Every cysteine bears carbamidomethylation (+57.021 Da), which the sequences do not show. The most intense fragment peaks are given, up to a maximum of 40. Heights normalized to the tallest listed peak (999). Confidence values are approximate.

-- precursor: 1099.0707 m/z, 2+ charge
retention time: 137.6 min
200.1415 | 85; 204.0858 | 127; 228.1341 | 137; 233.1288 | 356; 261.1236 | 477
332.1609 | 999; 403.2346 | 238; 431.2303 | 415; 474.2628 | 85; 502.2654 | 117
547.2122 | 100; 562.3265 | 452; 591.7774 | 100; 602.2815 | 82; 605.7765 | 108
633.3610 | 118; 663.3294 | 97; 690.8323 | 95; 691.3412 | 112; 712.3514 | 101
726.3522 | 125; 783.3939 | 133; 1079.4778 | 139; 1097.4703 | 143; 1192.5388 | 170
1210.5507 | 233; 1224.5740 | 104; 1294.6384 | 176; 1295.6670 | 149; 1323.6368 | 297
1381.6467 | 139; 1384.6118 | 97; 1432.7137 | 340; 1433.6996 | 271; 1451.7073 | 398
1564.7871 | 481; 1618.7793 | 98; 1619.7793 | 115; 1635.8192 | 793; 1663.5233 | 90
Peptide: NLNPHSTMDSILGALAPYAVL
Reliability: fairly high
Modifications: none
Formula: C98H157N25O30S
Mass error: +0.9 ppm
Share of listed intensity explained: 73%
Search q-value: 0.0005
Termini: one end was not made by the enzyme
Ion assignments: a2 at 200.1415, b2 at 228.1341, internal PY-CO at 233.1288, internal PY at 261.1236, internal APY at 332.1609, internal PYAV at 431.2303, y5 at 562.3265, b11²⁺ at 605.7765, y6 at 633.3610, b6 at 663.3294, b13²⁺ at 690.8323, b14²⁺ at 726.3522, b10 at 1097.4703, b11-H2O at 1192.5388, b11 at 1210.5507, b12 at 1323.6368, b14-H2O at 1433.6996, b14 at 1451.7073, b15 at 1564.7871, b16-NH3 at 1618.7793, b16-NH3 isotope at 1619.7793, b16 at 1635.8192

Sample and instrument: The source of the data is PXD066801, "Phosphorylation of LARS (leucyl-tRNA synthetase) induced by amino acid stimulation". The sample is from Homo sapiens. Experimental condition: strain: HEK293T; material: cells; genotype: overexpression of FLAG-tagged LARS; extract: anti-FLAG affinity purification, in-gel digest of LARS band. The proteins had been digested by trypsin. The mass spectrometer was Orbitrap Eclipse.